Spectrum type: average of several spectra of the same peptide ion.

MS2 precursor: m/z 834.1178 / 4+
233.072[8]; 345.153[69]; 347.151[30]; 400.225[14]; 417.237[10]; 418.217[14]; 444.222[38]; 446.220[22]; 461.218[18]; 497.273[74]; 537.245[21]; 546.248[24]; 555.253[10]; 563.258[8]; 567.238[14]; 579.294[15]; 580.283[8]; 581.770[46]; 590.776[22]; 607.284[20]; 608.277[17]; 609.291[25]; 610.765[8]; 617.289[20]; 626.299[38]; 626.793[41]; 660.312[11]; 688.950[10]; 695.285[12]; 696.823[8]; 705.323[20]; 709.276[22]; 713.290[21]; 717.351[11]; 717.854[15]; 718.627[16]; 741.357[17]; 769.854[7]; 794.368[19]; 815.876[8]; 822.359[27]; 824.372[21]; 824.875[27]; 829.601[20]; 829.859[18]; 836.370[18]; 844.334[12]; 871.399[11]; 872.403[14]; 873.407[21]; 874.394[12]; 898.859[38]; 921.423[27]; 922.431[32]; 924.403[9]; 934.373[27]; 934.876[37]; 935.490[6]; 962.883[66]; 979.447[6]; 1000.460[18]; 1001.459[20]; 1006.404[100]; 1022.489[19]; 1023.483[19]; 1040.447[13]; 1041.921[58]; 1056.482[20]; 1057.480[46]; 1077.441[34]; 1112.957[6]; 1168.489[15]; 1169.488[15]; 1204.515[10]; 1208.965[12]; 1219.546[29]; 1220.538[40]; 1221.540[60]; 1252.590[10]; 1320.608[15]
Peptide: LDDNHNIVTSAAASGAQDQVETDHMASGC[Carbamidomethyl]YR (prob. 90%)
Modified residues: carbamidomethylation on C29
Theoretical neutral mass: 3332.4422 Da
Stretches of unproven order: L1-N6, Q17-H24, A26-R31
Peak labels: b(8)²⁺ = 461.218 | b(10)-H2O²⁺ = 546.248 | b(10)²⁺ = 555.253 | b(11)-H2O²⁺ = 581.770 | b(11)²⁺ = 590.776 | b(12)-H2O²⁺ = 617.289 | b(12)²⁺ = 626.299 | b(12)²⁺+i = 626.793 | y(6)-H2O = 695.285 | b(14)-NH3²⁺ = 696.823 | b(14)²⁺ = 705.323 | b(6) = 709.276 | y(6) = 713.290 | y(20)³⁺ = 718.627 | a(7) = 794.368 | b(7) = 822.359 | b(17)-H2O²⁺ = 824.372 | b(17)-NH3²⁺ = 824.875 | prec-H2O⁴⁺ = 829.601 | prec-NH3⁴⁺ = 829.859 | y(7) = 844.334 | b(25)³⁺ = 874.394 | y(15)²⁺ = 898.859 | b(8) = 921.423 | y(16)²⁺ = 934.373 | y(16)²⁺+i = 934.876 | y(17)²⁺ = 962.883 | y(18)²⁺ = 1006.404 | b(9) = 1022.489 | b(9)+i = 1023.483 | y(19)²⁺ = 1041.921 | y(20)²⁺ = 1077.441 | y(21)²⁺ = 1112.957 | b(23)-NH3²⁺ = 1168.489

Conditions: Material from Zea mays was analysed. Ions fragmented via CID.